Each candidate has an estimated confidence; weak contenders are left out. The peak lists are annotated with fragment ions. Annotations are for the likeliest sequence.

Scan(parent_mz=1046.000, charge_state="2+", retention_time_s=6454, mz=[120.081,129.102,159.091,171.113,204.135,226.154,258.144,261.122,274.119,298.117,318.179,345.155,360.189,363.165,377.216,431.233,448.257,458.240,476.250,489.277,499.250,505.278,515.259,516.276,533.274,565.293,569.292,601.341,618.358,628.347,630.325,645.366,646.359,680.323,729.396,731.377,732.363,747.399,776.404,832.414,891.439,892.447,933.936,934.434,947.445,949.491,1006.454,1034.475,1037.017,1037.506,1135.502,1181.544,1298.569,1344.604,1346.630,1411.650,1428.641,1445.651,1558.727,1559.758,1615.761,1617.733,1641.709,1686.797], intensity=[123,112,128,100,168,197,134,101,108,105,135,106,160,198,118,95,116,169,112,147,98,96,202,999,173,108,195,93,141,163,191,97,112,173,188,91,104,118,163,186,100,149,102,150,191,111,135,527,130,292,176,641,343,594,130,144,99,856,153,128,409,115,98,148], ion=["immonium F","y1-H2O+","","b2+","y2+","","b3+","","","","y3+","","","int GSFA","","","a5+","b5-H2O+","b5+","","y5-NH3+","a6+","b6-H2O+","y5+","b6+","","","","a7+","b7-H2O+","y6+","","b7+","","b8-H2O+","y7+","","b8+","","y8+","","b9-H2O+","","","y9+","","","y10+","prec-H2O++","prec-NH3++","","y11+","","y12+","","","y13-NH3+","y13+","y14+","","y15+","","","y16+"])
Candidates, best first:
- LGSFAGLTYFSDTTNPTNGK (99%)
Modifications: none; Intensity explained: 68%

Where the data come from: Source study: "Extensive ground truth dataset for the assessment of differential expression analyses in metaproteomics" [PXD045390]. enzyme=trypsin. Peptides were fragmented with HCD and the spectra were recorded on Orbitrap Exploris 480.